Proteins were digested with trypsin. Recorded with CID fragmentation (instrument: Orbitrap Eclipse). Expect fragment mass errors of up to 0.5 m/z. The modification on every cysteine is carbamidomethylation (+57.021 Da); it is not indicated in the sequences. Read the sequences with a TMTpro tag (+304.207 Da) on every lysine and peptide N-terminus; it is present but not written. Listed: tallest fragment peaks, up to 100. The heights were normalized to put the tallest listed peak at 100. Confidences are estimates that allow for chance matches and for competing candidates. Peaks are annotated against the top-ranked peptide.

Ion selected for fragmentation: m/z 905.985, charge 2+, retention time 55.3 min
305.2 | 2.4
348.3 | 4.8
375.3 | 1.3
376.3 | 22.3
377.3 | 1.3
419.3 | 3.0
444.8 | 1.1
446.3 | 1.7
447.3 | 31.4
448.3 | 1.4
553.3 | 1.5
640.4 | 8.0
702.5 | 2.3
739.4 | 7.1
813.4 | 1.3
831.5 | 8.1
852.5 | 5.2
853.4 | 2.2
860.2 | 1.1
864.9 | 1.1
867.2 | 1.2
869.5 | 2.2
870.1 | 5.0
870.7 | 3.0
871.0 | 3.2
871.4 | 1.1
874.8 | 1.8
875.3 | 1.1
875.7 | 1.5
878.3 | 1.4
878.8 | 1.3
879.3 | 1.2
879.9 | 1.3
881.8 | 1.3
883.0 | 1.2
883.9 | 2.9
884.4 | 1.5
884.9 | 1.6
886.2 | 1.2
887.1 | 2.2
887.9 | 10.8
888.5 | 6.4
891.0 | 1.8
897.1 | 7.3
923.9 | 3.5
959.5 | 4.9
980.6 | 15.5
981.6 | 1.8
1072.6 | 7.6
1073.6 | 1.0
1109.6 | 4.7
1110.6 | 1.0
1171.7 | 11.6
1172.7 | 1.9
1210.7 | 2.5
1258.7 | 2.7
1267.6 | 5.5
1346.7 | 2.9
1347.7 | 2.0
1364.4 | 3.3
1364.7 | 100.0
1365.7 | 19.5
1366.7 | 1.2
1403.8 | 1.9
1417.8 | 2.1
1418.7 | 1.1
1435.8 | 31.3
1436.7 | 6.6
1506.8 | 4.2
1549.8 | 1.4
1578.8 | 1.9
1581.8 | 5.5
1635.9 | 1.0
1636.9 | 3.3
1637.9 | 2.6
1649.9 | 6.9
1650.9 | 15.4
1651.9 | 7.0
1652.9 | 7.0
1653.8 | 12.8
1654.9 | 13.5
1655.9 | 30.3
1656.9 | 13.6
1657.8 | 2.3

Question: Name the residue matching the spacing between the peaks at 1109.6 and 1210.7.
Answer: The residue mass of threonine (T) is 101.0, which matches the gap of 101.1.

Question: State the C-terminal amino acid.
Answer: Arginine [R].

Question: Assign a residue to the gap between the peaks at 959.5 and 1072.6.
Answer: Gap: 113.1 | Match: leucine or isoleucine (L/I) | Residue mass: 113.1

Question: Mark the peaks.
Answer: {"553.3": "y4+", "640.4": "y5+", "739.4": "y6+", "852.5": "y7+", "980.6": "y9+", "1109.6": "y10+", "1210.7": "y11+", "1267.6": "y12+", "1364.7": "y13+", "1435.8": "y14+", "376.3": "b1+", "447.3": "b2+", "702.5": "b5+", "831.5": "b6+", "888.5": "b7+", "959.5": "b8+", "1072.6": "b9+", "1171.7": "b10+", "1258.7": "b11+", "1549.8": "b13+", "1636.9": "b14+", "1346.7": "y13-H2O+", "1417.8": "y14-H2O+", "348.3": "a1+", "419.3": "a2+", "897.1": "parent-H2O++", "377.3": "b1+ isotope", "448.3": "b2+ isotope", "853.4": "y7+ isotope", "981.6": "y9+ isotope", "1073.6": "b9+ isotope", "1110.6": "y10+ isotope", "1172.7": "b10+ isotope", "1365.7": "y13+ isotope", "1436.7": "y14+ isotope", "1637.9": "b14+ isotope"}

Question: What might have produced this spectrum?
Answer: AAPGTEGAIVSYQSR (firm)